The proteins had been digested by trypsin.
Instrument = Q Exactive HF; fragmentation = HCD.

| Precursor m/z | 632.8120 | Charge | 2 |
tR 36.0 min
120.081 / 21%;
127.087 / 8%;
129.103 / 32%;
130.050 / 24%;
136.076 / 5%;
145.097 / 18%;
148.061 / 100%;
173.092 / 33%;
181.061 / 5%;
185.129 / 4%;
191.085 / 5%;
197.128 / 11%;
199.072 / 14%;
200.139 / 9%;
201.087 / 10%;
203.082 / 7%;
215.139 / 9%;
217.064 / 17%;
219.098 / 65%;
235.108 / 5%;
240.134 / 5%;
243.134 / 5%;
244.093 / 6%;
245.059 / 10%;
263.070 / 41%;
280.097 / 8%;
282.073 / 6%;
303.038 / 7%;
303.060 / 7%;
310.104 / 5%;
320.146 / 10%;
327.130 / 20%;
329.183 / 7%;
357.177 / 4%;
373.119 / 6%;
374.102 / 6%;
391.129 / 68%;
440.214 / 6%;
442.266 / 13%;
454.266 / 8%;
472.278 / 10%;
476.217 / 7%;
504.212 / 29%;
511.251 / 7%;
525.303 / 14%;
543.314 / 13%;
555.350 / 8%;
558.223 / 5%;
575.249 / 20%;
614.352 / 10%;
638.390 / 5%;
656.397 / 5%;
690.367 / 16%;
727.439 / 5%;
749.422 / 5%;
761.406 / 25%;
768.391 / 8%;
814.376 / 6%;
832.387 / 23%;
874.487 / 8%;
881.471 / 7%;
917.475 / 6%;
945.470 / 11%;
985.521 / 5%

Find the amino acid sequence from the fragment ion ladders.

In neutral form, the 2+ precursor at m/z 632.8120 has a mass of 1263.609 Da.

y ladder from the C-terminus, baseline water + proton = 19.018:
y1 148.061: +129.043 = E
y2 219.098: +71.037 = A
y3 320.146: +101.048 = T
y? 690.367: +370.221 = a gap of unknown composition
y? 761.406: +71.039 = A
y? 874.487: +113.081 = L/I
Last y ion to whole peptide (MH+): 390.13 = a gap of unknown composition

b ions in order from the N-terminus, measured from a proton (1.007):
b2 263.070: +262.063 = a mass that would fit D + M(+15.99), or M + M
b3 391.129: +128.059 = Q
b4 504.212: +113.083 = L/I
b5 575.249: +71.037 = A
b7 832.387: +257.138 = a mass that would fit E + K, or R + T
b8 945.470: +113.083 = L/I
Last b -> MH+ - H2O (whole peptide): 301.14 = a gap of unknown composition

Together the steps give {262.063}QLA{257.138}LTAE, with each open stretch written as its mass. Mass does not tell L from I, so L stands for either.

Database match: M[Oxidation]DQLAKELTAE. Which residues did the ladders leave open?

- M[Oxidation]D: calculated 262.062, observed 262.063
- KE: calculated 257.138, observed 257.138
Its calculated mass is 1263.602 Da, and the precursor gives 1263.609.

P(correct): 0.99
Ions assigned: 130.050 (y1-H2O); 145.097 (int. TA-CO); 148.061 (y1); 173.092 (int. TA); 185.129 (int. LA); 197.128 (int. LT-H2O); 199.072 (b2-CH4SO); 200.139 (int. AK); 201.087 (y2-H2O); 215.139 (int. LT); 219.098 (y2); 243.134 (int. EL); 244.093 (int. DQ); 245.059 (b2-H2O); 263.070 (b2); 320.146 (y3); 327.130 (b3-CH4SO); 329.183 (int. AKE); 357.177 (int. DQL); 373.119 (b3-H2O); 374.102 (b3-NH3); 391.129 (b3); 440.214 (b4-CH4SO); 442.266 (int. LAKE); 472.278 (int. KELT); 476.217 (a4); 504.212 (b4); 511.251 (b5-CH4SO); 558.223 (b5-NH3); 575.249 (b5); 690.367 (y6); 761.406 (y7); 768.391 (b7-CH4SO); 814.376 (b7-H2O); 832.387 (b7); 874.487 (y8); 881.471 (b8-CH4SO); 917.475 (a8); 945.470 (b8); 985.521 (y9-NH3)